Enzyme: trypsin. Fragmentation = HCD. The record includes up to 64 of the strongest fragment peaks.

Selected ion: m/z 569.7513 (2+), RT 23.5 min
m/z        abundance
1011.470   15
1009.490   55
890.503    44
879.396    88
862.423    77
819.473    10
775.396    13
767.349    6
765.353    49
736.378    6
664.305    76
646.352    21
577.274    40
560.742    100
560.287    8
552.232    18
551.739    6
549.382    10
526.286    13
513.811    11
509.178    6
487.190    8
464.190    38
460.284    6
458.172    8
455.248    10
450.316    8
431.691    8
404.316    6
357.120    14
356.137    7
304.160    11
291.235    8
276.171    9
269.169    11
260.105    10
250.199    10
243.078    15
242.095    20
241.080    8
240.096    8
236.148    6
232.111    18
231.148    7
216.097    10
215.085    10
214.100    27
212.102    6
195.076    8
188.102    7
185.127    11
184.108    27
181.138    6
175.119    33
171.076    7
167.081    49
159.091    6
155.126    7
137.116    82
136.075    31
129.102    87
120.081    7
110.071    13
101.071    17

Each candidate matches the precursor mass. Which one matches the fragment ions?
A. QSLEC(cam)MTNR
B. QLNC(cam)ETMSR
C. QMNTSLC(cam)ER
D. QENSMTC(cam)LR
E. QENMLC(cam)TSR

Final answer: C, QMNTSLC(cam)ER.

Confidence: secure, 99%
Ions assigned: precursor-H2O^2 at 560.742, y7 at 879.396, y5 at 664.305, y6 at 765.353, y4 at 577.274, y3 at 464.190, y1 at 175.119, b2-H2O at 242.095, a2 at 232.111, a1 at 101.071, b2-NH3 at 243.078, b3-NH3 at 357.120, y2 at 304.160, b2 at 260.105, internal-NT at 216.097, b4-NH3 at 458.172, y7-NH3^2 at 431.691, internal-NT-CO at 188.102, b3-H2O at 356.137